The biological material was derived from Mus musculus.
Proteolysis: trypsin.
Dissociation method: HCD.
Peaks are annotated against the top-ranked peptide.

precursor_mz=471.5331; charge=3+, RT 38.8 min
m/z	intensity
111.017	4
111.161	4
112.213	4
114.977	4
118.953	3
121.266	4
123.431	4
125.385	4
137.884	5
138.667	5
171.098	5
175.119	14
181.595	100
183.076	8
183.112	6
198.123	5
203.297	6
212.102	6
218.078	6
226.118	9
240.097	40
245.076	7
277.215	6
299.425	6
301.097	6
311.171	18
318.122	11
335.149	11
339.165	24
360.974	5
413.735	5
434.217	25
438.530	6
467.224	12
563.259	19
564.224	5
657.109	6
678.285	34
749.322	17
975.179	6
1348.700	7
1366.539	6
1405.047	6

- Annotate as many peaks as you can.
  175.12 -> y1 +R | 335.15 -> y2 +C(+57.02) | 434.22 -> y3 +V | 563.26 -> y4 +E | 678.29 -> y5 +D | 749.32 -> y6 +A | 318.12 -> y2-17 | 183.08 -> b2-98 | 240.10 -> b3-98 | 339.17 -> b4-98 | 467.22 -> b5-98 | 245.08 -> internal DE

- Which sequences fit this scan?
  1. (+42.01)-AS(+79.97)GVQVADEVC(+57.02)R, confident, 99%

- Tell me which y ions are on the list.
  y1, y2, y3, y4, y5 and y6.